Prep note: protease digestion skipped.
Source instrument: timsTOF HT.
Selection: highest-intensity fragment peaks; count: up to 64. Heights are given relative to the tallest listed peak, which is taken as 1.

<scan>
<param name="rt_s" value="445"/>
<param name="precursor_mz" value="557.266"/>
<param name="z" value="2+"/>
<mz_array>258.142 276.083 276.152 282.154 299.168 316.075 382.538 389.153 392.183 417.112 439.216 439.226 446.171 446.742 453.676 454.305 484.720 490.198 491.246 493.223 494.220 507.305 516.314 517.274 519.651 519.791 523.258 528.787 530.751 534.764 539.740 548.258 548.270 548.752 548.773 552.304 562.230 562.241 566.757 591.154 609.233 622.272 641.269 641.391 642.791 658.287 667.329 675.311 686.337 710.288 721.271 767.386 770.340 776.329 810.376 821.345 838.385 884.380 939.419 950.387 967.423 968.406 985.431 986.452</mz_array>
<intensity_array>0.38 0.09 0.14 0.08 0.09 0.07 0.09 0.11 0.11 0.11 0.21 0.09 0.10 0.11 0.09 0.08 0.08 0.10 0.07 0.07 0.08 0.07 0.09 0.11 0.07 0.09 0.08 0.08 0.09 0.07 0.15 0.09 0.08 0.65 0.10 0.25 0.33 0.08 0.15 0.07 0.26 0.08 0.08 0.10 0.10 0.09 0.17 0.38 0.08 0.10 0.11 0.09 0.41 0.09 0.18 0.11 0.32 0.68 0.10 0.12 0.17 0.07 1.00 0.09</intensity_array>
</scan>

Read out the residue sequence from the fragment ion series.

Given a precursor m/z of 557.266 and a charge of 2+, the neutral mass equals 1112.517 Da.

y series, C-terminal end first, starting from the mass of water plus a proton (19.018):
y2 276.152: +257.134 = tentatively A + W, or E + K, or R + T, order unknown
y3 439.216: +163.064 = Y
y4 552.304: +113.088 = L/I
y5 667.329: +115.025 = D
y6 770.340: +103.011 = C
y7 884.380: +114.040 = N
y8 985.431: +101.051 = T
Between the last y ion and the whole peptide (MH+): 128.09 = K

Stepping through the b ions from the N-terminus, beginning from a proton (1.007):
b(n) 562.230: +561.223 = an unassigned stretch
b(n) 675.311: +113.081 = L/I
b(n) 838.385: +163.074 = Y
b(n) 967.423: +129.038 = E
Delta mass, final b ion to full peptide (MH+ minus water): 128.09 = K

Assigned peptide KTNCDLYEK, theoretical mass 1112.517 Da. These steps cannot tell L from I.

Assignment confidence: 0.99
What each peak is:
ion	m/z
y2-H2O	258.142
y2	276.152
internal DLY	392.183
y3	439.216
internal NCDL	446.171
y8(2+)	493.223
parent-H2O(2+)	548.258
parent-NH3(2+)	548.752
y4	552.304
b5	562.230
b6-NH3	658.287
y5	667.329
b6	675.311
y6	770.340
b7-NH3	821.345
b7	838.385
y7	884.380
b8-NH3	950.387
b8	967.423
y8-NH3	968.406
y8	985.431